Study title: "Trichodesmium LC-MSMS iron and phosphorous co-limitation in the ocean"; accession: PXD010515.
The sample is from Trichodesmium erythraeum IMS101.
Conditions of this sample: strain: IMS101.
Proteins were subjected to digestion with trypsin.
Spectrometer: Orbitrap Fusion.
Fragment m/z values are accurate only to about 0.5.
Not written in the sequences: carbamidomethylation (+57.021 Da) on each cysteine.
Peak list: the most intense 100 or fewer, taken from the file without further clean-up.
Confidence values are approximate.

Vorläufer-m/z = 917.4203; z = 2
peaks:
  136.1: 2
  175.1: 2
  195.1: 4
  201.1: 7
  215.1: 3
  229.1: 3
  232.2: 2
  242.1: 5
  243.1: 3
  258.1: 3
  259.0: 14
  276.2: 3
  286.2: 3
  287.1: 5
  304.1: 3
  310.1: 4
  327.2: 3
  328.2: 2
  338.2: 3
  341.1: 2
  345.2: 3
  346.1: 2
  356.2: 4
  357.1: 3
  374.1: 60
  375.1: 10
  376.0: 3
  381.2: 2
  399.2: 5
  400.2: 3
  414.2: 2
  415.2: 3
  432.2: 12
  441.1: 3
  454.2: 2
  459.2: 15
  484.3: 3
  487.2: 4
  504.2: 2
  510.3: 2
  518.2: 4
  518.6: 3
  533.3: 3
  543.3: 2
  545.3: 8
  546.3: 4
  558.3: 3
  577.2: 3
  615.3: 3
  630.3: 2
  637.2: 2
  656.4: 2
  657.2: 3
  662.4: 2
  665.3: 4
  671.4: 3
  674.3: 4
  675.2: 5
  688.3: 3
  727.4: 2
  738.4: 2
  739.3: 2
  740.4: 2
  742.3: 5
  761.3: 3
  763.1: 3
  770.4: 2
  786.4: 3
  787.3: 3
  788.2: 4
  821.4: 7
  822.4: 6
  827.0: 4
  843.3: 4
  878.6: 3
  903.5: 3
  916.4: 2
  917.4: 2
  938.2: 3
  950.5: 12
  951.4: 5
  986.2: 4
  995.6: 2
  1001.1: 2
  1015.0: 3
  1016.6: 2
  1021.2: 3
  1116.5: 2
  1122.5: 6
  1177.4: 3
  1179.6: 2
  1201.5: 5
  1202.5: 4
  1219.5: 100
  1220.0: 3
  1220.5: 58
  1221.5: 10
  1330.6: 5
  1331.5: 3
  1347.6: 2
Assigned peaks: y1 at 175.1, y2 at 232.2, y3 at 345.2, y4 at 432.2, y5 at 545.3, y6 at 674.3, y7 at 821.4, y8 at 950.5, y10 at 1122.5, y11 at 1219.5, y12 at 1347.6, b2 at 259.0, b3 at 374.1, b4 at 487.2, b5 at 615.3, y2-NH3 at 215.1, y3-H2O at 327.2, y4-H2O at 414.2, y4-NH3 at 415.2, y6-H2O at 656.4, y11-H2O at 1201.5, y12-NH3 at 1330.6, a4 at 459.2, b3 13C at 375.1, y8 13C at 951.4, y12-NH3 13C at 1331.5
Call: (-17.03)-QM(+15.99)DLQPGDEFEISLGR - near certain
Modified residues: cyclisation to pyroglutamate on the N-terminus and oxidation on M2 | Molecular formula: C78H120N20O29S | Precursor mass error: +0.5 ppm | Explained intensity: 50% | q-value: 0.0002 | Protein match: Transcriptional regulator AbrB (Tery_1859, Q114F9) | Residues: 99-114 | Species: Trichodesmium erythraeum | Neutral mass: 1832.826 Da | Residues whose order the peaks leave open: Q1-M2, G7-D8